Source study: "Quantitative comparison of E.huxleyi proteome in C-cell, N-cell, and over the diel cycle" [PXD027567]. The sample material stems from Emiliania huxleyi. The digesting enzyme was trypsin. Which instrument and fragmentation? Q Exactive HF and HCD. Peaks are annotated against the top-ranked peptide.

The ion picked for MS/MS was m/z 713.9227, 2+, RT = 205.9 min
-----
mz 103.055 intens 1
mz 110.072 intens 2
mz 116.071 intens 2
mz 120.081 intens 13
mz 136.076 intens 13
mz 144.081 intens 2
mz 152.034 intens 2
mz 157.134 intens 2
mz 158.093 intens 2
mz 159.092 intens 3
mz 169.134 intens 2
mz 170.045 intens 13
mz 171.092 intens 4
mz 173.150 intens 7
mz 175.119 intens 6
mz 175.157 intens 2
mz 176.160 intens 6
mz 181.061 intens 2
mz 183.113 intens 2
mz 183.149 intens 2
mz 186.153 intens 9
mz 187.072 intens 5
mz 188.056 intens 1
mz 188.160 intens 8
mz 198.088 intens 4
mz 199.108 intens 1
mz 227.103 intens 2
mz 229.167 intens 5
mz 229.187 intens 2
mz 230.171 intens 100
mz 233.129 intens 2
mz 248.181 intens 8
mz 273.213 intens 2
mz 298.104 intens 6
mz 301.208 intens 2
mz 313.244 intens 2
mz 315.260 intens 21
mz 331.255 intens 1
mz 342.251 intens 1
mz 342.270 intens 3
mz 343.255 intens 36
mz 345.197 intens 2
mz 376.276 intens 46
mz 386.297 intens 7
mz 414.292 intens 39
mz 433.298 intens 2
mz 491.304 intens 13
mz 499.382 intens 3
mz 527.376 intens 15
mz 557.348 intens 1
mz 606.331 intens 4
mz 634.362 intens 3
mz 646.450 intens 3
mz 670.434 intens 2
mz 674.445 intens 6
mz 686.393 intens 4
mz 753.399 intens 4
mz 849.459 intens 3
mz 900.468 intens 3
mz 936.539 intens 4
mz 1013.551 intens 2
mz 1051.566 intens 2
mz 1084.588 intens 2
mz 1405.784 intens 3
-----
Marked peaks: y1 +K[+229.1629] 376.276 | y2 +D 491.304 | y3 +D 606.331 | y4 +F 753.399 | y5 +F 900.468 | y6 +L 1013.551 | y7 +A 1084.588 | b1 +[+229.1629]-L 343.255 | b2 +A 414.292 | b3 +L 527.376 | b4 +F 674.445 | b6 +FD 936.539 | b7 +D 1051.566 | a1 315.260 | a2 386.297 | a3 499.382 | a4 646.450 | immonium F 120.081 | cleaved tag 230.171
Best hit: [+229.1629]-LALFFDDK[+229.1629], probability 99%
PTMs: a TMT 6/10/11-plex tag on the N-terminus and a TMT 6/10/11-plex tag on K8
Molecular formula: C63[13C]8H109N11[15N]2O17
Calculated mass: 1425.8273 Da
Precursor error: +2.5 ppm
Explained intensity: 68%
Bond coverage: 7 of 7
Observed mass: 1425.831 Da
Residues the ladder does not order: none